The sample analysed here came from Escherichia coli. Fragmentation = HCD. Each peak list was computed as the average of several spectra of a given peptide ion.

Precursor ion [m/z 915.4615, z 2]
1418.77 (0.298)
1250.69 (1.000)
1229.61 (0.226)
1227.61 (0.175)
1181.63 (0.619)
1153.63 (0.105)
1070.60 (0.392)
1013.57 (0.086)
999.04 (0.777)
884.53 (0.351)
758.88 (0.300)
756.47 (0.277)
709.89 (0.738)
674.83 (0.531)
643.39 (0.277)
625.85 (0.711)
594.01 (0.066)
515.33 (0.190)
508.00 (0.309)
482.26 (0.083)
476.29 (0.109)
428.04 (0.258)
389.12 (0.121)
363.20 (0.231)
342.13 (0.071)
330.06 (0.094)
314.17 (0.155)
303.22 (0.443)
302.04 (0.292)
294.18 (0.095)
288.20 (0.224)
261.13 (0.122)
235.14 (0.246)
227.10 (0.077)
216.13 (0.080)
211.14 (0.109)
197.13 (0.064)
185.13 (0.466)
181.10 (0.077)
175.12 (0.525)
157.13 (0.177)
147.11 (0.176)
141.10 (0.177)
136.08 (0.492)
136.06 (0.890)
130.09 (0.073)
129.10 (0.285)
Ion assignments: 175.12 y1 +R | 288.20 y2 +L | 515.33 y4 +NI | 643.39 y5 +Q | 756.47 y6 +L | 884.53 y7 +Q | 1013.57 y8 +E | 1070.60 y9 +G | 674.83 y11 2+ +PT(ph) | 758.88 y13 2+ +PA | 185.13 b2 +LA | 314.17 b3 +E | 482.26 b5 +PA | 1153.63 y10-H3PO4 | 1250.69 y11-H3PO4 | 625.85 y11-H3PO4 2+ | 1418.77 y13-H3PO4 | 709.89 y13-H3PO4 2+ | 157.13 a2 | 227.10 int. EP
Best match: LAEPAPT(ph)GEQLQNILR (prob. 99%)
Modified residues: phosphorylation on T7
Monoisotopic mass: 1828.9084 Da
Cleavages seen: 11 of 15
Protein match: Putative NAD(P)H nitroreductase YdjA (ydjA, P0ACY1)
Residues: 16-31
Taxon: Escherichia coli
Order taken from the database: L1-A2, P4-A5, P6-T7, N13-I14